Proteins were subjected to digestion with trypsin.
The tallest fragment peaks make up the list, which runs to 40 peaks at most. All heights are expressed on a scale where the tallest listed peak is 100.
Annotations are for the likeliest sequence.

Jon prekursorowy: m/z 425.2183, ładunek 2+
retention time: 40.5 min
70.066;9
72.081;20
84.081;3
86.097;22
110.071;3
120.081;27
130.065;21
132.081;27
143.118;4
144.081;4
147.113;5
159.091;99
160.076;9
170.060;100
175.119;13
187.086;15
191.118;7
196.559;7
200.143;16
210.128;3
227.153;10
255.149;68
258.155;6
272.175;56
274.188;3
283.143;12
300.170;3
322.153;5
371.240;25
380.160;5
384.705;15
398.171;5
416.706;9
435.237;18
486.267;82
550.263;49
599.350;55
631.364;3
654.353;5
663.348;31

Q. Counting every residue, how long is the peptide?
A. The peptide has 7 residues.

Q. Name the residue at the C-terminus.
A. K = lysine.

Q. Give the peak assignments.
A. {"y1 +K": 147.113, "y5": 550.263, "y6 +L": 663.348, "b2 +WL": 300.170, "a2": 272.175, "prec-NH3²⁺": 416.706, "immonium K-NH3": 84.081, "immonium L/I": 86.097, "immonium W": 159.091}

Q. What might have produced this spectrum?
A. WLNMTGK
Confidence: strong, 85%
Lower-ranked matches: none in contention

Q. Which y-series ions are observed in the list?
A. y1, y5 and y6.